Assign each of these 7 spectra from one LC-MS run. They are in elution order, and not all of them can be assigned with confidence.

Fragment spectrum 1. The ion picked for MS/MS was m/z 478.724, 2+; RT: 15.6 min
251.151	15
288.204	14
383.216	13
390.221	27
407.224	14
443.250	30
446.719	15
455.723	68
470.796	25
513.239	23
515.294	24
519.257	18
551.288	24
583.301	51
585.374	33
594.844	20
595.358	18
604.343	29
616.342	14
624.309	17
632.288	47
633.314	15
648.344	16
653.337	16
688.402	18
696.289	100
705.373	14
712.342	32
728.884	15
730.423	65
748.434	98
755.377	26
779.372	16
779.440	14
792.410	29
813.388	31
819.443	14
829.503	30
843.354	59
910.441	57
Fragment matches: 696.289 (y6), 843.354 (y7)
Putative peptide: LFDEMSSK
Match probability: 0.55
Next best: LFDEM[Oxidation]ASK, 0.05; none of these, 0.40
The fragments do not clearly separate these candidates.

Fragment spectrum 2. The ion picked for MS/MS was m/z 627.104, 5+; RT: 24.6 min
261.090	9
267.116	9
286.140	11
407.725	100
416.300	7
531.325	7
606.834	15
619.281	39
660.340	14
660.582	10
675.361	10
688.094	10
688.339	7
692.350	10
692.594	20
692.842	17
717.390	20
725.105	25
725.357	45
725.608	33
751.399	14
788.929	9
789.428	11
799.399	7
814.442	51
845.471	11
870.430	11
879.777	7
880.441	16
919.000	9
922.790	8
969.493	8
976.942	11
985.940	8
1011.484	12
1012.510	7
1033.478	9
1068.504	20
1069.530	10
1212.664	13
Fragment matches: 416.300 (y3), 531.325 (y4), 717.390 (y6), 814.442 (y7), 407.725 (y7 2+), 1212.664 (y11), 606.834 (y11 2+), 675.361 (y12 2+), 788.929 (y14 2+), 845.471 (y15 2+), 919.000 (y16 2+), 879.777 (y24 3+), 922.790 (y25 3+), 261.090 (internal ME), 286.140 (internal PTS), 789.428 (y14 2+ M+1)
Putative peptide: AYMEGAHYAN[Deamidated]GEFIQVHPTSIPGEDKLR
Match probability: 0.70
Next best: none of these, 0.30

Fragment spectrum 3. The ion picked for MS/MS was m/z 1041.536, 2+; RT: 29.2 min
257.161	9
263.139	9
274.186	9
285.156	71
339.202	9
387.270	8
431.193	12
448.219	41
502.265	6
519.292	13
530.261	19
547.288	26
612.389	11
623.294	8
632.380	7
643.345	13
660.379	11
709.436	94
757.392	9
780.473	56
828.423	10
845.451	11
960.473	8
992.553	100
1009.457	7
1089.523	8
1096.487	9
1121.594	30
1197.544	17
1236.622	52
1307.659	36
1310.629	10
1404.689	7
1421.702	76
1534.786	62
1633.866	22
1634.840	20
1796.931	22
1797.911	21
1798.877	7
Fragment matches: 274.186 (y2), 387.270 (y3), 612.389 (y5), 709.436 (y6), 780.473 (y7), 992.553 (y9), 1121.594 (y10), 1236.622 (y11), 1307.659 (y12), 1421.702 (y13), 1534.786 (y14), 1633.866 (y15), 1796.931 (y16), 285.156 (b3), 448.219 (b4), 547.288 (b5), 845.451 (b8), 960.473 (b9), 1089.523 (b10), 431.193 (b4-NH3), 530.261 (b5-NH3), 643.345 (b6-NH3), 757.392 (b7-NH3), 828.423 (b8-NH3), 257.161 (a3), 519.292 (a5), 263.139 (internal YV), 339.202 (internal PQI)
Putative peptide: NGIYVLNADEPDAPPQIVR with an M+1 precursor
Match probability: 0.99
Next best: none
PTMs: none; Explained intensity: 87%

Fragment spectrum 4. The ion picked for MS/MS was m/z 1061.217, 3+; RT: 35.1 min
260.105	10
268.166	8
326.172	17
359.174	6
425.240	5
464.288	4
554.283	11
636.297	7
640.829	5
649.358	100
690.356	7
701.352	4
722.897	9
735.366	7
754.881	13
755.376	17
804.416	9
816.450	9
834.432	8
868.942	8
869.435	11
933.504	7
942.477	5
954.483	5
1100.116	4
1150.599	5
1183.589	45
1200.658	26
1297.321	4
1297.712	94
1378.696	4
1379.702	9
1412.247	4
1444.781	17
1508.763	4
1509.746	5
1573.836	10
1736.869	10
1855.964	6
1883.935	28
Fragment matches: 636.297 (y6), 735.366 (y7), 834.432 (y8), 933.504 (y9), 1200.658 (y12), 1297.712 (y13), 649.358 (y13 2+), 1444.781 (y14), 722.897 (y14 2+), 1573.836 (y15), 260.105 (b2), 359.174 (b3), 954.483 (b8), 1183.589 (b11), 640.829 (b12 2+), 1379.702 (b13), 690.356 (b13 2+), 1508.763 (b14), 754.881 (b14 2+), 804.416 (b15 2+), 1736.869 (b16), 868.942 (b16 2+), 1883.935 (b17), 942.477 (b17 2+), 268.166 (internal APV), 326.172 (internal PVE), 425.240 (internal PVEV), 464.288 (internal PPGLV), 554.283 (internal PVEVE), 701.352 (internal PVEVEF)
Putative peptide: VC[Carbamidomethyl]VPLRNDTGAPVEVEFPPGLVVVSTSEGR with an M+1 precursor
Match probability: 0.99
Next best: none
PTMs: carbamidomethylation on C2; Explained intensity: 88%

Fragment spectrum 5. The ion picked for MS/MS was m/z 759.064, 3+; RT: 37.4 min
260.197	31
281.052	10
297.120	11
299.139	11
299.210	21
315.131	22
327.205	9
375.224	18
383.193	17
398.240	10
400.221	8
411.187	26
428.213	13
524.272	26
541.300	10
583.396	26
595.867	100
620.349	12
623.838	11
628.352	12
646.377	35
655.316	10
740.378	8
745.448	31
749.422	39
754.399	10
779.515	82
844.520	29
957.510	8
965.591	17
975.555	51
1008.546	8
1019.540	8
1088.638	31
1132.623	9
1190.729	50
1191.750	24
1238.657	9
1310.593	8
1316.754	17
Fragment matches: 583.396 (y5), 779.515 (y7), 965.591 (y8), 1310.593 (b12)
Putative peptide: FYSEPGVQSSEVWPVPVVLR
Match probability: 0.60
Next best: none of these, 0.40

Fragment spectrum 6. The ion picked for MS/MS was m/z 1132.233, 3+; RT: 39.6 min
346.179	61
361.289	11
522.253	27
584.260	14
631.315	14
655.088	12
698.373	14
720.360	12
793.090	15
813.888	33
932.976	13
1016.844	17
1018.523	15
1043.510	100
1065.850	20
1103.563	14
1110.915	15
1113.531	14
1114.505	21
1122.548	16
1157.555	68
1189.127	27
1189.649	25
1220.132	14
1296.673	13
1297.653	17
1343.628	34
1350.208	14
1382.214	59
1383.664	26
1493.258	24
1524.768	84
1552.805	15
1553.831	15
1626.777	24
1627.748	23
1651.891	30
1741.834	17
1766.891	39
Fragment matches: 631.315 (y6), 1043.510 (y10), 522.253 (y10 2+), 1157.555 (y11), 1343.628 (y12), 1626.777 (y14), 813.888 (y14 2+), 698.373 (b8), 720.360 (b15 2+), 1552.805 (b16), 1651.891 (b17), 1766.891 (b18), 584.260 (internal PWWN)
Putative peptide: AGATGLNLTAADHVFLVDPWWNPSVEAQAADR with an M+2 precursor
Match probability: 0.90
Next best: none
PTMs: none; Explained intensity: 41%

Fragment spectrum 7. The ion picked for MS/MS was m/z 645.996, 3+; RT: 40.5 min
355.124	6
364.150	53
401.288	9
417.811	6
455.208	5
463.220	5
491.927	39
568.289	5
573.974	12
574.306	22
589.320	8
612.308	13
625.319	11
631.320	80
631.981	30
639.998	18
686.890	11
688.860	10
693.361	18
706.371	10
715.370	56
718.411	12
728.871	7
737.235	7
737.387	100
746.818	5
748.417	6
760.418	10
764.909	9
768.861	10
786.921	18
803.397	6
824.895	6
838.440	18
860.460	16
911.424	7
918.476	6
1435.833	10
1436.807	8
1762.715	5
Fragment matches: 401.288 (y3), 688.860 (y12 2+), 737.387 (y13 2+), 786.921 (y14 2+), 860.460 (y15 2+), 573.974 (y15 3+), 364.150 (b3), 463.220 (b4), 728.871 (y13-NH3 2+), 639.998 (precursor-H2O 3+), 574.306 (y15 3+ M+1)
Putative peptide: TDFVPPPTLAVTEELLR with a calcium ion in place of two protons (+37.947 Da); the site is not settled
Match probability: 0.40
Next best: none of these, 0.60

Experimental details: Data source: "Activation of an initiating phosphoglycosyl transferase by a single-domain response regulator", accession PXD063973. Origin (species): Myxococcus xanthus DK 1622. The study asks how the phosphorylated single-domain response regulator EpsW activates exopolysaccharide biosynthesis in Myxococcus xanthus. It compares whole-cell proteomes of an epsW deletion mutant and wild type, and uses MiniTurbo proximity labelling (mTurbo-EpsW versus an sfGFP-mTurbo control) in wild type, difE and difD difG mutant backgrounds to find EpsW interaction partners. The digesting enzyme was trypsin. Precursors were fragmented using HCD; instrument: Orbitrap Exploris 480.